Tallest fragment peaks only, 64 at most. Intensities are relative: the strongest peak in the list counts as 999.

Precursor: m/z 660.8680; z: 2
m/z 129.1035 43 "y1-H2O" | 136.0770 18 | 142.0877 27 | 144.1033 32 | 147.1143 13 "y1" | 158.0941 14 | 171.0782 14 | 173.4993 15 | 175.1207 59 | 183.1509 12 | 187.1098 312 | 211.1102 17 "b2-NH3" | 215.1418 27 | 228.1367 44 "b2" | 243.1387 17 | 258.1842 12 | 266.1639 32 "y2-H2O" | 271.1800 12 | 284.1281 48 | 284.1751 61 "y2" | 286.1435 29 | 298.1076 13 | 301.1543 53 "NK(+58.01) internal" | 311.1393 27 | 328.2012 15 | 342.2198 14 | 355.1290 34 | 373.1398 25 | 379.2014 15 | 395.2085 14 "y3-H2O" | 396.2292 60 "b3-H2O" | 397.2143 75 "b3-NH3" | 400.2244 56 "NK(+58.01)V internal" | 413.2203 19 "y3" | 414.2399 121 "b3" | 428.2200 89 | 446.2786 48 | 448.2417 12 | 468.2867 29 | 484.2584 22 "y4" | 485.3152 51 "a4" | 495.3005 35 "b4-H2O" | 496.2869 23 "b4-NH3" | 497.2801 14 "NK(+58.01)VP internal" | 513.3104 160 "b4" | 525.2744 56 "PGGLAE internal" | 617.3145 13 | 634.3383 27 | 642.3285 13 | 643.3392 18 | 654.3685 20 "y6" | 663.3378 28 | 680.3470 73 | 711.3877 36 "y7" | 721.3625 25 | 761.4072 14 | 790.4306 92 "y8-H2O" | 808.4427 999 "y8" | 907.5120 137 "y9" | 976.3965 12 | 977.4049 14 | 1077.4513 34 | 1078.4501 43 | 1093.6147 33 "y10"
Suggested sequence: LNK(+58.01)VPGGLAEHK
Certainty: 75%
Observed mass: 1319.721 Da

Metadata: This sample is of Sus scrofa origin. Sample details: material: small intestinal submucosa; treatment: decellularized (commercial). Proteolysis: trypsin. Acquisition instrument: Orbitrap Fusion.